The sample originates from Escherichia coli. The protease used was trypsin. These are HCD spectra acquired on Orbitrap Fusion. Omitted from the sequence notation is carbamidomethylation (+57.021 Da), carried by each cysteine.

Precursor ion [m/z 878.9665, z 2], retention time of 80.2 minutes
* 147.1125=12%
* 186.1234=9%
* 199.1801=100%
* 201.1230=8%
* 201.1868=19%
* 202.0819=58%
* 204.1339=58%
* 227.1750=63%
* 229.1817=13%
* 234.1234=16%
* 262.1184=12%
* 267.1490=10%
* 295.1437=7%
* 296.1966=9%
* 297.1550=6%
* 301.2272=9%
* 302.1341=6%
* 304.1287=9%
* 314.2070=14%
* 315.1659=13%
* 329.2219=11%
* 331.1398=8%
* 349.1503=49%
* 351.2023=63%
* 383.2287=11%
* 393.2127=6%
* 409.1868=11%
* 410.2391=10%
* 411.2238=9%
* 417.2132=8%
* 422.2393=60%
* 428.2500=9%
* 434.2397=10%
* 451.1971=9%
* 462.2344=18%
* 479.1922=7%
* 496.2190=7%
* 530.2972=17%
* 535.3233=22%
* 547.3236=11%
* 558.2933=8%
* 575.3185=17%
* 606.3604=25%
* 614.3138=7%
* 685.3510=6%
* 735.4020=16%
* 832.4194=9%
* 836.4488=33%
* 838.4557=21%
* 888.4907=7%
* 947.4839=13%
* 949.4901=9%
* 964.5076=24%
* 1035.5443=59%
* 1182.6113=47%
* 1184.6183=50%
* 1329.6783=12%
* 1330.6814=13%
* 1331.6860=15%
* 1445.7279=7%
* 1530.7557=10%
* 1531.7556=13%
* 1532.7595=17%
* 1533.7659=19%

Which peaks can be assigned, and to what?
147.1125 → y1 +K
204.1339 → y2 +G
351.2023 → y3 +F
422.2393 → y4 +A
535.3233 → y5 +L
606.3604 → y6 +A
735.4020 → y7 +E
836.4488 → y8 +T
964.5076 → y9 +Q
1035.5443 → y10 +A
1182.6113 → y11 +F
1329.6783 → y12 +F
1530.7557 → y14 +SN
227.1750 → b2 +LL
314.2070 → b3 +S
428.2500 → b4 +N
575.3185 → b5 +F
186.1234 → y2-18
947.4839 → y9-17
296.1966 → b3-18
410.2391 → b4-18
411.2238 → b4-17
558.2933 → b5-17
199.1801 → a2
547.3236 → a5
201.1230 → LS internal
202.0819 → SN internal
234.1234 → NF-28 internal
262.1184 → NF internal
267.1490 → FF-28 internal
295.1437 → FF internal
297.1550 → LSN-18 internal
302.1341 → TEA internal
315.1659 → LSN internal
331.1398 → SNF-18 internal
349.1503 → SNF internal
409.1868 → NFF internal
462.2344 → LSNF internal
496.2190 → SNFF internal
1330.6814 → y12 iso1
1331.6860 → y12 iso2
1531.7556 → y14 iso1
1532.7595 → y14 iso2
1533.7659 → y14 iso3

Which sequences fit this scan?
LLSNFFAQTEALAFGK
Confidence in the match: high, 99%
Other contenders: none

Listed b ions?
b2, b3, b4 and b5.

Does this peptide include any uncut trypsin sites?
The peptide contains none.

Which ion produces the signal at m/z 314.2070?
The signal at m/z 314.2070 is annotated b3: the first 3 residues (LLS), charge 1+.